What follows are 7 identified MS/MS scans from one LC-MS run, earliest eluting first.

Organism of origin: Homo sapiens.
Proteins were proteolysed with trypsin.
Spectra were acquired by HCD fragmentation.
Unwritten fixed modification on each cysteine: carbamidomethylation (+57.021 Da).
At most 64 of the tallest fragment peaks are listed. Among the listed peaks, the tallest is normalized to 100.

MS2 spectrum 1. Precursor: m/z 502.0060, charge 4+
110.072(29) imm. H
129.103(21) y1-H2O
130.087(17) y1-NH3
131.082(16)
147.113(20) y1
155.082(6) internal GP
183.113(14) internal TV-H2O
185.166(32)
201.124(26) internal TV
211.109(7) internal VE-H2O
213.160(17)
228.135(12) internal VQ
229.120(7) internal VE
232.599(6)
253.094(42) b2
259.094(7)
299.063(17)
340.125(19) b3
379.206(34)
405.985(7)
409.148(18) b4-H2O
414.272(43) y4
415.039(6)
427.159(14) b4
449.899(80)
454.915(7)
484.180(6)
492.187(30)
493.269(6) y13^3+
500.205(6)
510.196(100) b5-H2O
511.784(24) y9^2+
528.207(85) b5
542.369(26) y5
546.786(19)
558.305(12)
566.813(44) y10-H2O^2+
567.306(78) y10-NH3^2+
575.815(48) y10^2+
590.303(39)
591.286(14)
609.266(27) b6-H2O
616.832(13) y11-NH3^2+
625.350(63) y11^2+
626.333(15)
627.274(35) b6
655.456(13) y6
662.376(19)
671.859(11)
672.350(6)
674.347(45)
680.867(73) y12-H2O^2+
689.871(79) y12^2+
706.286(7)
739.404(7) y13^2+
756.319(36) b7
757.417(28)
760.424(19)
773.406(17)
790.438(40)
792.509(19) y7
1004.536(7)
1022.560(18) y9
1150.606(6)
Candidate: HDSSTVEVQDDHIKGPLK
ID confidence: very strong, 99%
Other possibilities: none found
Calculated mass: 2003.9912 Da
Mass error: +1.8 ppm
Matched intensity: 65%
Measured neutral mass: 2003.995 Da

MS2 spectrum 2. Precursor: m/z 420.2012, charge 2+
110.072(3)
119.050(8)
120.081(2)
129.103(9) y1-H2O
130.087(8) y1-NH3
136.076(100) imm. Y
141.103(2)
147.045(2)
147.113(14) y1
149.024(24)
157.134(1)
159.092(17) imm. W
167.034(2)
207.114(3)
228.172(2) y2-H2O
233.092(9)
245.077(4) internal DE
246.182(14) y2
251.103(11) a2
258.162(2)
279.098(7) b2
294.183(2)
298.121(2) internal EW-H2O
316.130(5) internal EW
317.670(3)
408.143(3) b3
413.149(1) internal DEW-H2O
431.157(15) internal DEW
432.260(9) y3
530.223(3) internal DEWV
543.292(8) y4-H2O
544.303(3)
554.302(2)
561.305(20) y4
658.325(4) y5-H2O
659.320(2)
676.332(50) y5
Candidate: YDEWVK
ID confidence: very strong, 99%
Other possibilities: none found
Calculated mass: 838.3861 Da
Mass error: +2.1 ppm
Matched intensity: 81%
Measured neutral mass: 838.388 Da

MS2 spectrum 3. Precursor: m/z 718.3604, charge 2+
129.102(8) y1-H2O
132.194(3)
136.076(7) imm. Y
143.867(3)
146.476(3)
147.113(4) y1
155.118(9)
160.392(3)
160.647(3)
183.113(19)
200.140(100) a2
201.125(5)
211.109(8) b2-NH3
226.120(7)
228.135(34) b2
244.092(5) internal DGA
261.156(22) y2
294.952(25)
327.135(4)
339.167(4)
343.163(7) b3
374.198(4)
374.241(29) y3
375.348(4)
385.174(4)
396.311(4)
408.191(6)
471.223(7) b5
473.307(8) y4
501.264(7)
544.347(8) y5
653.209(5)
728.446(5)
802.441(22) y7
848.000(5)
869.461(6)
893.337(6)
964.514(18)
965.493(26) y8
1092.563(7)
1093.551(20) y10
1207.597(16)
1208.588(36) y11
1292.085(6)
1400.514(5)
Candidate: NLDGAYQ(deam)EAVINK
ID confidence: very strong, 99%
Other possibilities: none found
Calculated mass: 1434.6991 Da
Mass error: +5.0 ppm
Matched intensity: 64%
Measured neutral mass: 1434.706 Da

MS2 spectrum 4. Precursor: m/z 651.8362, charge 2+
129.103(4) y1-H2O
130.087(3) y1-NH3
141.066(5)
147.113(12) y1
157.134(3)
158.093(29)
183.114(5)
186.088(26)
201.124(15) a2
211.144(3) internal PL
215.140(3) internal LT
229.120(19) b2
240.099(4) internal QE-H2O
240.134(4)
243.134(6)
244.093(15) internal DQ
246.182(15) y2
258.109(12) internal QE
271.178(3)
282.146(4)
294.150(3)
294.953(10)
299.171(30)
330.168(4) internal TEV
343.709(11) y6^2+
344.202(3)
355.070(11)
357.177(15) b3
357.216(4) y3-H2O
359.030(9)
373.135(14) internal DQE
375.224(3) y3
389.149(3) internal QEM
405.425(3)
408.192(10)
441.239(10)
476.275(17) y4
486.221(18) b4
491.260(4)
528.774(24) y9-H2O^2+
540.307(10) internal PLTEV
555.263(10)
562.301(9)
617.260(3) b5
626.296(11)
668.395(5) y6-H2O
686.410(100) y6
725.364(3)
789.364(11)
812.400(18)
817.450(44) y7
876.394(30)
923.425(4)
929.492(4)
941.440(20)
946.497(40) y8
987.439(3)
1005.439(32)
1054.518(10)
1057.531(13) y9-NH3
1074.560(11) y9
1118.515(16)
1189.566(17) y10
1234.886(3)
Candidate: LDQEMPLTEVK
ID confidence: very strong, 99%
Other possibilities: none found
Calculated mass: 1301.6537 Da
Mass error: +3.2 ppm
Matched intensity: 56%
Measured neutral mass: 1301.658 Da

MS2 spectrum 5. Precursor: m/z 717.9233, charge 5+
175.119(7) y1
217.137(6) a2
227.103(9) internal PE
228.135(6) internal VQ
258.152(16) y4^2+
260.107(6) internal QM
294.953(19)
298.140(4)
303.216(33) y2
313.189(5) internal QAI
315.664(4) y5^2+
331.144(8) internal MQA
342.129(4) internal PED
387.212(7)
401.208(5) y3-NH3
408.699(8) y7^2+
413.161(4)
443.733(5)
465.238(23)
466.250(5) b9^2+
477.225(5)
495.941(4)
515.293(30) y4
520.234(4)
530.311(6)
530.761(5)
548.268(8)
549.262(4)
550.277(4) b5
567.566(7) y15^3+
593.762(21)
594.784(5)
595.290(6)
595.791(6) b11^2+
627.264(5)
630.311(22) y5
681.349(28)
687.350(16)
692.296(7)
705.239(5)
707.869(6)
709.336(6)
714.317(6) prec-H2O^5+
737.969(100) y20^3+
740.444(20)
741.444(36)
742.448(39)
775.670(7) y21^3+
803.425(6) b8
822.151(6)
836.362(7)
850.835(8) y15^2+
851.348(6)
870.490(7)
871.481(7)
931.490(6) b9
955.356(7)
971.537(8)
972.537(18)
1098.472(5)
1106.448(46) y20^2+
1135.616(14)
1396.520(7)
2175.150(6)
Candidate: MLPHAPGVQMQAIPEDAVHEDSGDEDGEDPDKR
ID confidence: strong, 90%
Other possibilities: none found
Calculated mass: 3584.5784 Da
Mass error: +0.5 ppm
Matched intensity: 48%
Measured neutral mass: 3584.580 Da

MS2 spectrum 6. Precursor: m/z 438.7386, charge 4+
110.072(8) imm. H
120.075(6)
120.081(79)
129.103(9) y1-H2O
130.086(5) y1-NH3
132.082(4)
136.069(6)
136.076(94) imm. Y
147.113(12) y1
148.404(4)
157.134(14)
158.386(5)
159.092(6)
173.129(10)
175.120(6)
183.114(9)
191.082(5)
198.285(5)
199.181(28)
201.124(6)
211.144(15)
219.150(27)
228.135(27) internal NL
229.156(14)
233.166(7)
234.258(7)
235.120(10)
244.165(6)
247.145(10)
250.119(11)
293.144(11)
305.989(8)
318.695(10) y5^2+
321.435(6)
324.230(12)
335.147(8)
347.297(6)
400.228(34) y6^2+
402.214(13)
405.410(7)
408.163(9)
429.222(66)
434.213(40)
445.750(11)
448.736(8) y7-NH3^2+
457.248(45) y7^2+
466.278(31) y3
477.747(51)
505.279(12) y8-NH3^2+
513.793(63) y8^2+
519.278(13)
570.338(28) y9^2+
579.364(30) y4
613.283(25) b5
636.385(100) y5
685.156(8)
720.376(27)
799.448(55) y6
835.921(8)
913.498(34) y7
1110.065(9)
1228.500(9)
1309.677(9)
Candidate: M(ox)THNLLLNYGLYRK
ID confidence: very strong, 99%
Other possibilities: none found
Calculated mass: 1750.9189 Da
Mass error: +3.7 ppm
Matched intensity: 50%
Measured neutral mass: 1750.925 Da

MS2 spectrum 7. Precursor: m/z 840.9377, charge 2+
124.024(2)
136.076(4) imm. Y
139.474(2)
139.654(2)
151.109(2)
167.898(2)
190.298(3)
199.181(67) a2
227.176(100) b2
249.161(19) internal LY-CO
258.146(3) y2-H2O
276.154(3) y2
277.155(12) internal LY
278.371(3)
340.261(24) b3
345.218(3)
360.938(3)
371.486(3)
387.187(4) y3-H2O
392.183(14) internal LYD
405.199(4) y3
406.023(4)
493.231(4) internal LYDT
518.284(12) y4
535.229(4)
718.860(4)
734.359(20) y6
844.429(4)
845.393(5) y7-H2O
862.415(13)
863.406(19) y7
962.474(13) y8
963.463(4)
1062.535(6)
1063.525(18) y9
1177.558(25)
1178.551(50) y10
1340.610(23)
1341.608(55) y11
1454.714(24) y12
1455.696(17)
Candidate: LLLYDTVQ(deam)SELEEK
ID confidence: very strong, 99%
Other possibilities: none found
Calculated mass: 1679.8505 Da
Mass error: +6.1 ppm
Matched intensity: 79%
Measured neutral mass: 1679.861 Da